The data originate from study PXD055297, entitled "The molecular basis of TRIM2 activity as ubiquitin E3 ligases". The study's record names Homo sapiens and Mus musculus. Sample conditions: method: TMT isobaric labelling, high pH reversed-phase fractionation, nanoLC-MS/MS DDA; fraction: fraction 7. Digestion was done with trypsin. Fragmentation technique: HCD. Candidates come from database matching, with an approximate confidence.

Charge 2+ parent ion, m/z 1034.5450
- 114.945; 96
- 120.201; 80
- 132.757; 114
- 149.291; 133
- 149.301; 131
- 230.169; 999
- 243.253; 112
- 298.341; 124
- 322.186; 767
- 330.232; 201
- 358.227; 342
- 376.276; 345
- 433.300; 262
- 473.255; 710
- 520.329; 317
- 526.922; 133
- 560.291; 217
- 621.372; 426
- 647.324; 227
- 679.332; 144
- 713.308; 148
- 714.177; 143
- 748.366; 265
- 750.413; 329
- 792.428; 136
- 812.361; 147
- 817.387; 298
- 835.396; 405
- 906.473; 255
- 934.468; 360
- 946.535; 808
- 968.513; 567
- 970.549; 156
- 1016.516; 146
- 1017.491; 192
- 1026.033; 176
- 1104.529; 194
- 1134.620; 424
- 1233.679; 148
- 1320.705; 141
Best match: [TMT6plex]-QDSSTSVTSPVETSGK[TMT6plex]
Estimated probability: 99%
Lower-ranked matches: none
Formula: C80[13C]8H148N20[15N]2O34
Matched intensity: 71%
Bond coverage: 13 of 15
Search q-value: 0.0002
Protein: NK-tumor recognition protein (Nktr, P30415)
Taxon: Mus musculus
Stretches of unproven order: T8-S9, P10-V11
Identified fragments: tag ion 230.169, a1 330.232, b1 358.227, y1 376.276, y2 433.300, b2 473.255, y3 520.329, b3 560.291, y4 621.372, b4 647.324, b5 748.366, y5 750.413, b6-H2O 817.387, b6 835.396, a7 906.473, b7 934.468, y7 946.535, b8-H2O 1017.491, precursor-NH3 2+ 1026.033, b9-H2O 1104.529, y9 1134.620, y10 1233.679, y11 1320.705